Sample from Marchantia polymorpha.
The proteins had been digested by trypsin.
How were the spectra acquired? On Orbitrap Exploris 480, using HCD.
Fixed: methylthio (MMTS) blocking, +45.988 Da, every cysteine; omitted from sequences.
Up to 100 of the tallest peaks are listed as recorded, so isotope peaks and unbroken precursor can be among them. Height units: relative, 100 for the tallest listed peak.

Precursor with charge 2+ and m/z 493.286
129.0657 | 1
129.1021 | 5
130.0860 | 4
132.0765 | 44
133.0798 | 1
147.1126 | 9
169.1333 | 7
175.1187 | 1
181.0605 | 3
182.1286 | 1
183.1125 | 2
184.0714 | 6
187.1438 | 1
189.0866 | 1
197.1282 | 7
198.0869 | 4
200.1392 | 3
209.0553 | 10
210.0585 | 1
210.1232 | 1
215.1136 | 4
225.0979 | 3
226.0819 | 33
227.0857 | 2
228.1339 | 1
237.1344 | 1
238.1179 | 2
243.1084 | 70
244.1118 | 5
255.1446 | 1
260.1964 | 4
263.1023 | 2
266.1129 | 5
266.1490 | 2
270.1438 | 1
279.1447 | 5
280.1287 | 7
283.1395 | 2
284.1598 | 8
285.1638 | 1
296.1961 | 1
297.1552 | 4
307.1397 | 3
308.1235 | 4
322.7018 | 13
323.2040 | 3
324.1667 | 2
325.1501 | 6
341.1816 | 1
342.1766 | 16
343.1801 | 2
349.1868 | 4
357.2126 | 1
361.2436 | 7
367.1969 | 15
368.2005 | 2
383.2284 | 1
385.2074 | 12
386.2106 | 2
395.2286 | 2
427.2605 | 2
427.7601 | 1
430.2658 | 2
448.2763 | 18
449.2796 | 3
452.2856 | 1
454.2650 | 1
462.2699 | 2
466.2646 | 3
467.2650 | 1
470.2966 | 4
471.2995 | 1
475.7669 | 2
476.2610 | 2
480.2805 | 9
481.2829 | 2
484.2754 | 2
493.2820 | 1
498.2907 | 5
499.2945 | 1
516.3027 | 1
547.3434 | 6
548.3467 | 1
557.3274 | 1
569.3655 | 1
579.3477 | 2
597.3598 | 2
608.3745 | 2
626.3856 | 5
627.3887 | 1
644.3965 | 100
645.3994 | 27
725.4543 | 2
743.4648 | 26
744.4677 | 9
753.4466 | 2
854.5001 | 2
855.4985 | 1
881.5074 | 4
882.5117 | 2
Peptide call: NQVPVSTIK (0.99)
Theoretical neutral mass: 984.5604 Da
Matched intensity: 70%
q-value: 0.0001
Protein's organism: Marchantia polymorpha
Assigned peaks:
  147.11 y1 +K
  260.20 y2 +I
  361.24 y3 +T
  448.28 y4 +S
  547.34 y5 +V
  644.40 y6 +P
  322.70 y6(2+)
  743.46 y7 +V
  243.11 b2 +NQ
  342.18 b3 +V
  129.10 y1-18
  130.09 y1-17
  430.27 y4-18
  626.39 y6-18
  725.45 y7-18
  854.50 y8-17
  427.26 y8-18(2+)
  225.10 b2-18
  226.08 b2-17
  324.17 b3-18
  325.15 b3-17
  215.11 a2
  169.13 int VP-28
  189.09 int ST
  197.13 int VP
  200.14 int QV-28
  228.13 int QV
  266.15 int PVS-18
  284.16 int PVS
  296.20 int VPV
  383.23 int VPVS
  385.21 int PVST
  498.29 int PVSTI
  227.09 b2-17 isotope
  244.11 b2 isotope
  285.16 int PVS isotope
  323.20 y6(2+) isotope
  343.18 b3 isotope
  386.21 int PVST isotope
  427.76 y8-18(2+) isotope
  449.28 y4 isotope
  499.29 int PVSTI isotope
  548.35 y5 isotope
  627.39 y6-18 isotope
  645.40 y6 isotope
  744.47 y7 isotope
  855.50 y8-17 isotope